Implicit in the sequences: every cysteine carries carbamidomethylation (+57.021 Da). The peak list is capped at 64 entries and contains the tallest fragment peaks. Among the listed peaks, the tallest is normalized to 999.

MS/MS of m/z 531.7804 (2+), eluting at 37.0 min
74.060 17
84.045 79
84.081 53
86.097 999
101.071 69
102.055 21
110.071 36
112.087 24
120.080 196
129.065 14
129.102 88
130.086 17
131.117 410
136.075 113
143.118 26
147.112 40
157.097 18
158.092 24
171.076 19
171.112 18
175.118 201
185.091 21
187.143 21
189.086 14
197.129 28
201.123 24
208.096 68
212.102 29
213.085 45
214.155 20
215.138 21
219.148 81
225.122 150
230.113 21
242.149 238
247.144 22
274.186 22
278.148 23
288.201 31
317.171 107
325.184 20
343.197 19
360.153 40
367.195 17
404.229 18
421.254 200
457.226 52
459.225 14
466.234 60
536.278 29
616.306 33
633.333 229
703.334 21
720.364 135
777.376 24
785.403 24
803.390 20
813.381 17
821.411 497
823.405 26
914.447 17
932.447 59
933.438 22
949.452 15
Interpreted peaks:
175.118 → y1
274.186 → y2
421.254 → y3
536.278 → y4
633.333 → y5
317.171 → y5++
720.364 → y6
821.411 → y7
242.149 → b2
343.197 → b3
158.092 → y1-NH3
404.229 → y3-NH3
616.306 → y5-NH3
703.334 → y6-NH3
932.447 → y8-NH3
466.234 → y8-H2O++
225.122 → b2-NH3
325.184 → b3-H2O
214.155 → a2
157.097 → int SP-CO
171.076 → int TS-H2O
185.091 → int SP
189.086 → int TS
212.102 → int QT-H2O
213.085 → int PD
219.148 → int FV-CO
230.113 → int QT
247.144 → int FV
360.153 → int PDF
459.225 → int PDFV
74.060 → Imm-T
84.045 → Imm-Q-NH3
86.097 → Imm-L/I
101.071 → Imm-Q
112.087 → Imm-R-NH3
120.080 → Imm-F
Suggested sequence: LQTSPDFVR, probability 99%
Modifications: none | Calculated monoisotopic mass: 1061.5506 Da | Explained intensity: 75% | Bonds covered: 7 of 8 | Protein: Light-independent protochlorophyllide reductase subunit B-like C-terminal domain-containing protein (NITMOv2_0362, A0A0K2G763) | Taxon: Nitrospira moscoviensis | Measured neutral mass: 1061.546 Da | Order taken from the database: L1-Q2

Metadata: The specimen is from Nitrospira moscoviensis. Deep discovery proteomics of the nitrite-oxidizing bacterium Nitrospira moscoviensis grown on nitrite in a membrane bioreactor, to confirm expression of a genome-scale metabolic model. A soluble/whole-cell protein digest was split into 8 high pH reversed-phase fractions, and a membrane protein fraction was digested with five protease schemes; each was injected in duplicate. The sample: run type: fraction series; strain: M-1; genome: NZ_CP011801.1; material: cells; medium: NOB mineral salts medium with nitrite; setting: membrane bioreactor, steady state; extract: soluble protein fraction, high pH reversed-phase fractionated; fraction: high pH fraction 3. Proteolytic enzyme: trypsin. Data acquired on Q Exactive.